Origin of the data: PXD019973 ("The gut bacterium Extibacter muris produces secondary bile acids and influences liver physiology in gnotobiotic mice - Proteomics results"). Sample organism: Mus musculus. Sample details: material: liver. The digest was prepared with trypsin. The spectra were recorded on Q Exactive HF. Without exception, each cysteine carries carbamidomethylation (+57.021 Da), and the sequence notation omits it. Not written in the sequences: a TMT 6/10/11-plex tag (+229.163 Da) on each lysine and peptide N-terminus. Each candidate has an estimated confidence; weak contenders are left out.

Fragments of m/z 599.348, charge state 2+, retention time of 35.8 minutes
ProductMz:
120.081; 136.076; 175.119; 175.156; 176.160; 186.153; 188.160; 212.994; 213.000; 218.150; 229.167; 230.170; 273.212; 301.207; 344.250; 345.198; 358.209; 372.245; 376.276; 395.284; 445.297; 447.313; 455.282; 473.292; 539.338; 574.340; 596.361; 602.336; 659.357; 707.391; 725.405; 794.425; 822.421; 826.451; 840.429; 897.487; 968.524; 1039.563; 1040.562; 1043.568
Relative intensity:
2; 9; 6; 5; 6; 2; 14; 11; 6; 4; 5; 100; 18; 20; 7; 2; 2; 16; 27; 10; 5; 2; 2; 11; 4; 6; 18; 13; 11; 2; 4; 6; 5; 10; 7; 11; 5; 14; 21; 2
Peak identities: 376.276 is y1 +K, 539.338 is y2 +Y, 596.361 is y3 +G, 725.405 is y4 +E, 826.451 is y5 +T, 897.487 is y6 +A, 301.207 is b1 +A, 372.245 is b2 +A, 473.292 is b3 +T, 602.336 is b4 +E, 659.357 is b5 +G, 822.421 is b6 +Y, 707.391 is y4-H2O, 455.282 is b3-H2O, 273.212 is a1, 344.250 is a2, 445.297 is a3, 574.340 is a4, 794.425 is a6, 136.076 is imm(Y), 230.170 is intact tag
Potential peptides:
- AATEGYK (high, 99%)
Elemental formula: C48[13C]8H90N10[15N]2O16 | Bonds covered: 6 of 6 | Source protein: Isoaspartyl peptidase/L-asparaginase (Asrgl1, Q8C0M9) | Location: 47-53 | Organism: Mus musculus | Neutral mass: 1196.681 Da | Order not shown by the fragments: none